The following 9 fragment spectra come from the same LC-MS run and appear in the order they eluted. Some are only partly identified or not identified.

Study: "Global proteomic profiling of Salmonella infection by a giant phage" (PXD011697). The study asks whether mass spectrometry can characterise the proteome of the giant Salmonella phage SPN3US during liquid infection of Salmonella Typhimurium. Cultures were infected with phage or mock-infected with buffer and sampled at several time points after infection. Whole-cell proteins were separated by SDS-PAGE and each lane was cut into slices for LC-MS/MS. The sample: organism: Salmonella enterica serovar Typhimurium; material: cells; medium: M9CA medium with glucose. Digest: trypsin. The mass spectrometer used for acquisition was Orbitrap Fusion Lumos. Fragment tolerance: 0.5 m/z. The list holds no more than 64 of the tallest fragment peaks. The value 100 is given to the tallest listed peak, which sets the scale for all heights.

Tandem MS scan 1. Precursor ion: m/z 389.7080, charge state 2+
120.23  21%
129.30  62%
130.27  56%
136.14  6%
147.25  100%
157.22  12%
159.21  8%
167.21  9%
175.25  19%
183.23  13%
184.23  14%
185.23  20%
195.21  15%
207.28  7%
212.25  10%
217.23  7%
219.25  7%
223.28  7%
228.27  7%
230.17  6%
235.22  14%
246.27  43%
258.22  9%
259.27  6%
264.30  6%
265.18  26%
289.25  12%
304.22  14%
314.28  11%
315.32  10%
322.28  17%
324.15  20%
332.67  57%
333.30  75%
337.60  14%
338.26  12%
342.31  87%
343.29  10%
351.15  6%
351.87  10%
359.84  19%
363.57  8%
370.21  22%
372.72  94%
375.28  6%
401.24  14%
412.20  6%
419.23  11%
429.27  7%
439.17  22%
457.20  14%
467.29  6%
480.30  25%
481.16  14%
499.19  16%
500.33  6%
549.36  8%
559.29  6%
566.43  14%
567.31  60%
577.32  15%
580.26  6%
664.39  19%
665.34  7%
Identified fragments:
147.25 y1+
246.27 y2+
333.30 y3+
480.30 y4+
567.31 y5+
664.39 y6+
332.67 y6++
212.25 b2+
228.27 y2-H2O+
549.36 y5-H2O+
195.21 b2-NH3+
429.27 b4-NH3+
184.23 a2+
120.23 immonium F
665.34 y6+ isotope
Sequence: NPSFSVK - good, 95%

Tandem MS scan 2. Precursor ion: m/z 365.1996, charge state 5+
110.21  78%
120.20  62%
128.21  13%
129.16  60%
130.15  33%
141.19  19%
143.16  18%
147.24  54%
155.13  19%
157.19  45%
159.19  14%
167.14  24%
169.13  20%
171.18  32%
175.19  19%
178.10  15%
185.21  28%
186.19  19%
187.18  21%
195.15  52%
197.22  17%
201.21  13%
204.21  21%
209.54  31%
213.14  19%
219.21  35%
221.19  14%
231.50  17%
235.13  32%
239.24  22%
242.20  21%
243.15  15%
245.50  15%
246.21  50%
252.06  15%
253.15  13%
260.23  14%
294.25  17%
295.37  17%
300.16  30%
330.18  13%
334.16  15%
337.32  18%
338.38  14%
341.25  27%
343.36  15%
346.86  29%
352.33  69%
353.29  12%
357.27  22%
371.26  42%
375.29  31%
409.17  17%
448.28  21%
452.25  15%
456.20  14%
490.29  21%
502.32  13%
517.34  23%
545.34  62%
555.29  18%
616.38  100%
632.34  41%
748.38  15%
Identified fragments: no ion series assigned
Sequence: no confident match

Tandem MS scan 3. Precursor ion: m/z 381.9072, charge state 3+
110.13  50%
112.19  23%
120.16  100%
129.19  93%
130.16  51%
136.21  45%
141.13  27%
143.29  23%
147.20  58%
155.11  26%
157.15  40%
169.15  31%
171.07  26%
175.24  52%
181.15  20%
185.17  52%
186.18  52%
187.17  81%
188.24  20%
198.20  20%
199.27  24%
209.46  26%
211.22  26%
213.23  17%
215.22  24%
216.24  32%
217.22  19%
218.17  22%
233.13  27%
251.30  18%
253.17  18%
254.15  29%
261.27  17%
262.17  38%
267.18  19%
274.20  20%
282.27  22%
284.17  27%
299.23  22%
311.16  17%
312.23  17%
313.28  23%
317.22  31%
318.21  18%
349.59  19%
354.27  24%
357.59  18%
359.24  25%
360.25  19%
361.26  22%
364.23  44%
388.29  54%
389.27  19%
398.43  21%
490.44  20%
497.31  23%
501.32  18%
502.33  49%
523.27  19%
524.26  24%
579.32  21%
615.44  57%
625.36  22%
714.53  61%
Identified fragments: no ion series assigned
Sequence: unassigned

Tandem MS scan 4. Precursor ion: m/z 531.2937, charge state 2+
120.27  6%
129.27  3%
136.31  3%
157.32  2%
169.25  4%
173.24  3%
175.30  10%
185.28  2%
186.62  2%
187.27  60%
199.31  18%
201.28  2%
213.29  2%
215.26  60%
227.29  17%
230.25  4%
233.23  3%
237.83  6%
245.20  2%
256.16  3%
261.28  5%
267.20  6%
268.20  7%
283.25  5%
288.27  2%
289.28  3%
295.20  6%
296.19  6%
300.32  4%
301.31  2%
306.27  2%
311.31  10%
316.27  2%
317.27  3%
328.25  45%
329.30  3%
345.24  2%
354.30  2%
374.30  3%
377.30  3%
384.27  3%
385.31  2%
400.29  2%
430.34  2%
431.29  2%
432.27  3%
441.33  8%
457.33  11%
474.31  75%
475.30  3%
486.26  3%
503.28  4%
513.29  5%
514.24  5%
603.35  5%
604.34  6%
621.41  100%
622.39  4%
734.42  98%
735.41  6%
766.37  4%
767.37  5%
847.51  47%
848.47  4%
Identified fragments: no ion series assigned
Sequence: unassigned

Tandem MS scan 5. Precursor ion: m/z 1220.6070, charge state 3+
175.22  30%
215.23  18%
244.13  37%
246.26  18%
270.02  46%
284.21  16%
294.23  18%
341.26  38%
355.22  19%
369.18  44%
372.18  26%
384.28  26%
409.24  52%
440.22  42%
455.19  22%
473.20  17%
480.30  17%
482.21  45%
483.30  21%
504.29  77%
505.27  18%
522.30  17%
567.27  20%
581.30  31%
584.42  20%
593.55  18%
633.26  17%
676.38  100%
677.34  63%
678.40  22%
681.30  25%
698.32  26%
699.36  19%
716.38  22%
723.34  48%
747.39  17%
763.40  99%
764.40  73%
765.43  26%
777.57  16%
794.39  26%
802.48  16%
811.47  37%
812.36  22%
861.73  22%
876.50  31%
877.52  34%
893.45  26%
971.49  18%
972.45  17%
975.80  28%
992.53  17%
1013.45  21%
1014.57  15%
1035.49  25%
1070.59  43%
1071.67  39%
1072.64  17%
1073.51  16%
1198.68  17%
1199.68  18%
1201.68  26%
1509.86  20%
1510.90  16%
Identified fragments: no ion series assigned
Sequence: unidentified

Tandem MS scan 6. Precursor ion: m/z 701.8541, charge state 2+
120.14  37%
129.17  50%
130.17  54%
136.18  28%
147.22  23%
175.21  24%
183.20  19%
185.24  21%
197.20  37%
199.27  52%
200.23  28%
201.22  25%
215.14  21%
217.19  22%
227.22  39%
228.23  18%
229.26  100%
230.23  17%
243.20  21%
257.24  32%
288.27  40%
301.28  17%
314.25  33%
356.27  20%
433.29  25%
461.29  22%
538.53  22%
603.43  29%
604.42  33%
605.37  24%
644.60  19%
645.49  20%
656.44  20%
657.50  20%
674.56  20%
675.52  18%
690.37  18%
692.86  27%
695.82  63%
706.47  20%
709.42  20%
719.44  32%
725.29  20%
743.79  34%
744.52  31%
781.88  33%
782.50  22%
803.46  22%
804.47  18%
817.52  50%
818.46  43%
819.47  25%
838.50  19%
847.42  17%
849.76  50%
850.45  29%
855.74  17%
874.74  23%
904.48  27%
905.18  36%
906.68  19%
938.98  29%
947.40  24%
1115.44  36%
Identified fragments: no ion series assigned
Sequence: none found

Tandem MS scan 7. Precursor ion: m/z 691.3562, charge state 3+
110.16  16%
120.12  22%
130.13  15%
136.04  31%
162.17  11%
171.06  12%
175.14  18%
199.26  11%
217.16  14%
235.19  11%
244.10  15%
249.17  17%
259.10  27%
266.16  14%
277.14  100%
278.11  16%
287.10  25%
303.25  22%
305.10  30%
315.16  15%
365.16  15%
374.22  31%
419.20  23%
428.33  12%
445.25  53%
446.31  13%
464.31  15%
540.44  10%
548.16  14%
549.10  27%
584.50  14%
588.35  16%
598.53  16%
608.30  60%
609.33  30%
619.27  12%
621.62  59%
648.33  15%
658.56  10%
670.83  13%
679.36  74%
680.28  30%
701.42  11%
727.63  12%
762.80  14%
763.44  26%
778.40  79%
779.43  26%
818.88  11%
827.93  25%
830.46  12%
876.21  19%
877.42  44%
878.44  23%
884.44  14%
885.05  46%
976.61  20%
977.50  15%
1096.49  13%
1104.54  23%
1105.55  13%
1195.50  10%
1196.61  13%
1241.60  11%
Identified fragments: no ion series assigned
Sequence: not identified

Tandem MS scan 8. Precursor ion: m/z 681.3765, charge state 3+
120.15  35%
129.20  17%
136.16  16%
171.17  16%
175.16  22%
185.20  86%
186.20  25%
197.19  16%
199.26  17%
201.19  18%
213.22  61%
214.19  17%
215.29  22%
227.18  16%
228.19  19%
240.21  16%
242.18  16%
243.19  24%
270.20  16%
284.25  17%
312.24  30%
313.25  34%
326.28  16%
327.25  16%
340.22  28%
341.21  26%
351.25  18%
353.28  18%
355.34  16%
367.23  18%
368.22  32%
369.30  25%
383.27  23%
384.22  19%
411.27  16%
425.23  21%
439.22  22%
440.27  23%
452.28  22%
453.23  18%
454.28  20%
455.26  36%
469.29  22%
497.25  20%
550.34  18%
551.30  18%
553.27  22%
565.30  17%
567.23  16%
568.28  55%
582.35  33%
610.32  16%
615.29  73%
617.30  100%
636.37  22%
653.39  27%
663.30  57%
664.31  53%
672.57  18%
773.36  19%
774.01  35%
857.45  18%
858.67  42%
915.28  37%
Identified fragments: no ion series assigned
Sequence: no reliable match

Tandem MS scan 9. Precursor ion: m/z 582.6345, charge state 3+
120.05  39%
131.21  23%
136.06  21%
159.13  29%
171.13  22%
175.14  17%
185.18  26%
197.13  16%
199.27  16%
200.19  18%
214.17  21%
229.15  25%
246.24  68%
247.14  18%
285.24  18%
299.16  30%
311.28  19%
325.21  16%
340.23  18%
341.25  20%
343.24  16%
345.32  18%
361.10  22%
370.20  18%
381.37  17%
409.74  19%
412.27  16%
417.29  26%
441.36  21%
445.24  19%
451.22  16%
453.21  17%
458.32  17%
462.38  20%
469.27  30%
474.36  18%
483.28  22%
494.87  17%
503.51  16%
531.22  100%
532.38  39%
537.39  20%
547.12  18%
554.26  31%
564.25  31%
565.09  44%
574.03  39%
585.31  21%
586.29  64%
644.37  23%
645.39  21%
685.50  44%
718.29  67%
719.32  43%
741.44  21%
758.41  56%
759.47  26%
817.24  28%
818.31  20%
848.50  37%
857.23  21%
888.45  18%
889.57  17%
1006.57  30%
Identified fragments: no ion series assigned
Sequence: no peptide assigned